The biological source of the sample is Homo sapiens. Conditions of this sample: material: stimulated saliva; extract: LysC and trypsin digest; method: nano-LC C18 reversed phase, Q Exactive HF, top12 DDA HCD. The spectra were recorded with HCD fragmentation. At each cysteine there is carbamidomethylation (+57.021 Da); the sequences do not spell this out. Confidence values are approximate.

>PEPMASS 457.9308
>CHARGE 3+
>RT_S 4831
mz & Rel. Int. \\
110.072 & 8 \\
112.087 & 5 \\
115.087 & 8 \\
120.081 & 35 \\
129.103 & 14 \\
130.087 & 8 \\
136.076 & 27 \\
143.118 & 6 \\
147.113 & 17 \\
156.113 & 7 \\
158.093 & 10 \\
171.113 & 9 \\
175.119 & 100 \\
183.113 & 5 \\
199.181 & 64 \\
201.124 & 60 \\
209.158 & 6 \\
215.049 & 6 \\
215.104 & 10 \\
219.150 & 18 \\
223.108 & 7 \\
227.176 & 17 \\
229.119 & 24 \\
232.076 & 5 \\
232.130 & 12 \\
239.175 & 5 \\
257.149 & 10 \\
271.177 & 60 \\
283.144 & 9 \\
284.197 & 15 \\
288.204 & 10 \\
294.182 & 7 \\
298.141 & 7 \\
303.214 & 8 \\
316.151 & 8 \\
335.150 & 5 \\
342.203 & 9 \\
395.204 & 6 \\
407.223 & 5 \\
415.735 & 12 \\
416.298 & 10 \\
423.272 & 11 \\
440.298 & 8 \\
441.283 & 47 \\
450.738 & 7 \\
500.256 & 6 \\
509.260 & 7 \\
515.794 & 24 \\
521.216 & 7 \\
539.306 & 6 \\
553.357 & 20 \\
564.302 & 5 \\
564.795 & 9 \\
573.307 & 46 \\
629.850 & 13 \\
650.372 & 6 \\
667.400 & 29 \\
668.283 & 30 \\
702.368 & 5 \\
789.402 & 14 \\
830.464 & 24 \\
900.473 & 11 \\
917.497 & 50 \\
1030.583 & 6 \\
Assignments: 147.11 = y1 +K | 303.21 = y2 +R | 416.30 = y3 +L | 553.36 = y4 +H | 667.40 = y5 +N | 830.46 = y6 +Y | 415.74 = y6++ | 917.50 = y7 +S | 1030.58 = y8 +L | 515.79 = y8++ | 573.31 = y9++ +D | 629.85 = y10++ +L | 227.18 = b2 +LL | 342.20 = b3 +D | 129.10 = y1-H2O | 130.09 = y1-NH3 | 650.37 = y5-NH3 | 407.22 = y6-NH3++ | 900.47 = y7-NH3 | 450.74 = y7-NH3++ | 564.30 = y9-H2O++ | 564.80 = y9-NH3++ | 199.18 = a2 | 183.11 = internal LS-H2O | 201.12 = internal LS | 229.12 = internal LD | 298.14 = internal DLS-H2O | 316.15 = internal DLS | 110.07 = immonium H | 112.09 = immonium R-NH3 | 136.08 = immonium Y
First choice: LLDLSYNHLRK (almost certain, 99%)
Modified residues: none; Calculated mass: 1370.7670 Da; Mass error: +2.6 ppm; Bond coverage: 10 of 10; Source protein: Fibromodulin (FMOD, Q06828); Neutral mass: 1370.771 Da; Residues the ladder does not order: none